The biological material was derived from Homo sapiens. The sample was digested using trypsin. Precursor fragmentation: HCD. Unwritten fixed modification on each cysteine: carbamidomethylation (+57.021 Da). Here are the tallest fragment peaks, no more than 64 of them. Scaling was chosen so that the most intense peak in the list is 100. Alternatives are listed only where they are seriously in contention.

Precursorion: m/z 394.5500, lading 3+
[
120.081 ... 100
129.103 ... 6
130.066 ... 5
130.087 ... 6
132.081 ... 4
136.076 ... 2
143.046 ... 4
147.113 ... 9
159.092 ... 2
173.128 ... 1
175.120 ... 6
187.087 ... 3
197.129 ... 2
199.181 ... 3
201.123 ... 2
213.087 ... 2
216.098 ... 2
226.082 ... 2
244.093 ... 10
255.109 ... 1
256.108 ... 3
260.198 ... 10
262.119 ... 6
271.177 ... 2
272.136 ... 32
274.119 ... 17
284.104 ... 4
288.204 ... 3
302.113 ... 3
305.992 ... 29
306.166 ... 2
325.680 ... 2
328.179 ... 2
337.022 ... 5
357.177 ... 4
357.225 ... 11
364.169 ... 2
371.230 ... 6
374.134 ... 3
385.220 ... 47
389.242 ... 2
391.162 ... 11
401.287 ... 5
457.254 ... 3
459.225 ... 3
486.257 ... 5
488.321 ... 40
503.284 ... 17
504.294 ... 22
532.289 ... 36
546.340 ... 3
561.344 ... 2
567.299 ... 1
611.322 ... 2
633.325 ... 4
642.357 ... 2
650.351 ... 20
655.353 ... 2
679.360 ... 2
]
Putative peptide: RDLFFNEIK
P(correct): 99%
Modifications: none; Calculated mass: 1180.6241 Da; Error: +3.5 ppm; Bonds covered: 7 of 8; Taxon: Homo sapiens; Measured neutral mass: 1180.628 Da
Peak identities: 147.11 is y1 | 260.20 is y2 | 389.24 is y3 | 503.28 is y4 | 650.35 is y5 | 325.68 is y5++ | 272.14 is b2 | 385.22 is b3 | 532.29 is b4 | 679.36 is b5 | 129.10 is y1-H2O | 130.09 is y1-NH3 | 371.23 is y3-H2O | 486.26 is y4-NH3 | 633.33 is y5-NH3 | 255.11 is b2-NH3 | 357.23 is a3 | 504.29 is a4 | 216.10 is int NE-CO | 226.08 is int NE-H2O | 244.09 is int NE | 262.12 is int FN | 357.18 is int NEI | 391.16 is int FNE | 120.08 is imm(F)